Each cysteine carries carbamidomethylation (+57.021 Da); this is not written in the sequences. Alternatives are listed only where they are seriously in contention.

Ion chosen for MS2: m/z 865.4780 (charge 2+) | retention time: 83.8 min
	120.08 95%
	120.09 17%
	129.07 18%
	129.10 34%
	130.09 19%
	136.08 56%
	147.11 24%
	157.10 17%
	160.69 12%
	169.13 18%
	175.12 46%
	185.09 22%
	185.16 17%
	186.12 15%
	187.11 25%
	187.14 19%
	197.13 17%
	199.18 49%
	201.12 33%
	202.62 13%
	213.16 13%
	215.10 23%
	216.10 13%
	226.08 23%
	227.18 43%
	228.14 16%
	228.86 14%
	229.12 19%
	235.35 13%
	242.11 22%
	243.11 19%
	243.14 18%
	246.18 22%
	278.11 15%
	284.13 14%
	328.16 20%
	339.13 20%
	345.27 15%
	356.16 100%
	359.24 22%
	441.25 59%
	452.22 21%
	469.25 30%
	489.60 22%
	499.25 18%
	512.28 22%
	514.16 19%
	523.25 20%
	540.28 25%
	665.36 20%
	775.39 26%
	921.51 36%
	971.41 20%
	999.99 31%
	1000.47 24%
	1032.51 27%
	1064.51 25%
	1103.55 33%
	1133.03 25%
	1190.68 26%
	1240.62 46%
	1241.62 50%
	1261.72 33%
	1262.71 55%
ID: PSGNIAGLVGVDQYLVK
Confidence in the match: 0.99
Precursor mass error: +0.2 ppm; Matched intensity: 36%; Bonds covered: 8 of 16; Observed mass: 1728.941 Da; Specificity: one end was not made by the enzyme
Annotated peaks: 147.11 (y1) | 246.18 (y2) | 921.51 (y8) | 1190.68 (y11) | 1261.72 (y12) | 185.09 (b2) | 242.11 (b3) | 356.16 (b4) | 469.25 (b5) | 540.28 (b6) | 129.10 (y1-18) | 130.09 (y1-17) | 339.13 (b4-17) | 452.22 (b5-17) | 523.25 (b6-17) | 157.10 (a2) | 328.16 (a4) | 441.25 (a5) | 512.28 (a6) | 136.08 (imm. Y)

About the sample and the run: The proteins were cleaved with trypsin. Precursors were fragmented using HCD.